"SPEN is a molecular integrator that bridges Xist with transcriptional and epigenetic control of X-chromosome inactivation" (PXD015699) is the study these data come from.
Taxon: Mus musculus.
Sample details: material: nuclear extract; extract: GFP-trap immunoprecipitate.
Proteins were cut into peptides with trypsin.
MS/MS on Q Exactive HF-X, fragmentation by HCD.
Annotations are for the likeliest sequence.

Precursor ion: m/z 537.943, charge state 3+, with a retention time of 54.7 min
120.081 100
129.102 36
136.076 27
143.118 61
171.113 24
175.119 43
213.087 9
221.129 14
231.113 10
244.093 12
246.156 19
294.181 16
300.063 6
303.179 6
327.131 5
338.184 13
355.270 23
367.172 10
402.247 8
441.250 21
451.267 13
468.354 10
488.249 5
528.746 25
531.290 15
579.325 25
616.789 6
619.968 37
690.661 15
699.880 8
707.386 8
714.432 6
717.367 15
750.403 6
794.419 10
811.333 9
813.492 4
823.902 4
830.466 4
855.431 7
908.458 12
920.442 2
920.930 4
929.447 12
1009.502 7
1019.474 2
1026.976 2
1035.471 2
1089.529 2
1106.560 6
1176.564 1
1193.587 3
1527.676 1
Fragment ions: 120.081 [Imm-F] | 136.076 [Imm-Y] | 143.118 [a2] | 171.113 [b2] | 175.119 [y1] | 338.184 [y2] | 451.267 [y3] | 488.249 [b5-H2O] | 579.325 [y4] | 707.386 [y5] | 794.419 [y6] | 908.458 [y7] | 1009.502 [y8] | 1089.529 [y9-NH3] | 1106.560 [y9] | 1176.564 [y10-NH3] | 1193.587 [y10]
First choice: GIFTSPTNSQQLYR
Match probability: 0.99
Formula: C71H110N20O23
Calculated monoisotopic mass: 1610.8053 Da
Protein: AT-rich interactive domain-containing protein 5B (Arid5b, Q8BM75)
Organism: Mus musculus
Neutral mass: 1610.807 Da
Order not shown by the fragments: G1-I2, F3-T4